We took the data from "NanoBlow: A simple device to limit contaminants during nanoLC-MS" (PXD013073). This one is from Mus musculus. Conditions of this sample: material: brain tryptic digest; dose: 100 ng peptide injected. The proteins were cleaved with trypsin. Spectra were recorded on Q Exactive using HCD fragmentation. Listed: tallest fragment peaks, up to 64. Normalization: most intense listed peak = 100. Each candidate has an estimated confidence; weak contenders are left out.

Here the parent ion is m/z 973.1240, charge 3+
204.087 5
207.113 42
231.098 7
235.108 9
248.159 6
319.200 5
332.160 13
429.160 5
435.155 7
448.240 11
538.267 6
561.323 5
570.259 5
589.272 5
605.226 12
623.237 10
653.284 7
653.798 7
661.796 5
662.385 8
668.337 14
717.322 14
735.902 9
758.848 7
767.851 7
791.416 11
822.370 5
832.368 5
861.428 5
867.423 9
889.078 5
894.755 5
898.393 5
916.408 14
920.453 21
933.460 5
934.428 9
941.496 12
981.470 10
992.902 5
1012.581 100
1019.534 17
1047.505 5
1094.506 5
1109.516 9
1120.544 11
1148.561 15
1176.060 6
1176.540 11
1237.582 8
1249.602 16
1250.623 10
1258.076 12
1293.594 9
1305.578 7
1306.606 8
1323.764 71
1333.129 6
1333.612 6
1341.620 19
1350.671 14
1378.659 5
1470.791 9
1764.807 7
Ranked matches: {"SFPAYYTSHVQEEQ[Deamidated]TEVEETIEATK": "moderate", "SFPAYYTSHVQEEQTEVEETIEATK selected as M+1": "very low", "SFPAYYTSHVQ[Deamidated]EEQTEVEETIEATK": "very low"}
Species: Mus musculus
Measured neutral mass: 2916.350 Da
Peak labels under the best match:
204.087 5 unassigned
207.113 42 a2
231.098 7 unassigned
235.108 9 b2
248.159 6 y2
319.200 5 y3
332.160 13 b3
429.160 5 unassigned
435.155 7 unassigned
448.240 11 y4
538.267 6 unassigned
561.323 5 y5
570.259 5 unassigned
589.272 5 unassigned
605.226 12 unassigned
623.237 10 unassigned
653.284 7 unassigned
653.798 7 unassigned
661.796 5 unassigned
662.385 8 unassigned
668.337 14 unassigned
717.322 14 unassigned
735.902 9 unassigned
758.848 7 unassigned
767.851 7 unassigned
791.416 11 y7
822.370 5 unassigned
832.368 5 unassigned
861.428 5 unassigned
867.423 9 unassigned
889.078 5 unassigned
894.755 5 unassigned
898.393 5 unassigned
916.408 14 unassigned
920.453 21 y8
933.460 5 unassigned
934.428 9 unassigned
941.496 12 unassigned
981.470 10 unassigned
992.902 5 unassigned
1012.581 100 unassigned
1019.534 17 y9
1047.505 5 unassigned
1094.506 5 unassigned
1109.516 9 unassigned
1120.544 11 unassigned
1148.561 15 y10
1176.060 6 unassigned
1176.540 11 y20 2+
1237.582 8 unassigned
1249.602 16 y11
1250.623 10 unassigned
1258.076 12 y21 2+
1293.594 9 y22 2+
1305.578 7 unassigned
1306.606 8 unassigned
1323.764 71 unassigned
1333.129 6 y23-H2O 2+
1333.612 6 y23-NH3 2+
1341.620 19 unassigned
1350.671 14 unassigned
1378.659 5 y12
1470.791 9 unassigned
1764.807 7 y15